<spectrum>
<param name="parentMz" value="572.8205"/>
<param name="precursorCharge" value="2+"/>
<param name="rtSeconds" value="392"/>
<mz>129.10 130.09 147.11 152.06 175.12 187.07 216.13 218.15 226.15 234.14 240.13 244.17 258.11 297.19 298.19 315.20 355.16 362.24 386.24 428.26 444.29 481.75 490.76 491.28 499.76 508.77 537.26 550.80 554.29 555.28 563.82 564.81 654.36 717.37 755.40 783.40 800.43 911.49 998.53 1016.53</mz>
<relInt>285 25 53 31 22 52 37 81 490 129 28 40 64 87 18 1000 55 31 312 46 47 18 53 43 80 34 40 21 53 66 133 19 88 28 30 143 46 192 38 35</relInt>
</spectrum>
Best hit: GRITPEEKSK [very high, 99%]
Modified residues: none
Monoisotopic mass: 1143.6248 Da
Protein: Small ribosomal subunit protein uS12 (rpsL, B2UMU4)
Species: Akkermansia muciniphila
Order not fixed by the main ion series: G1-T4, P5-E6
Annotation: 129.10: y1-H2O | 911.49: b8 | 783.40: b7 | 563.82: prec-H2O^2 | 234.14: y2 | 654.36: b6 | 499.76: b9^2 | 490.76: b9-H2O^2 | 147.11: y1 | 428.26: b4 | 491.28: y4 | 998.53: b9 | 216.13: y2-H2O | 362.24: y3 | 755.40: a7 | 717.37: y6 | 130.09: y1-NH3

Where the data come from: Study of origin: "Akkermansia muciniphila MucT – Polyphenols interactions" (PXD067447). Material from Akkermansia muciniphila ATCC BAA-835 was analysed. Experimental condition: strain: MucT (ATCC BAA-835); material: cells; medium: basal medium; treatment: vehicle control; time: 12 h. The protease here was trypsin. The peptide ions were fragmented by HCD; the mass spectrometer was Orbitrap Exploris 480.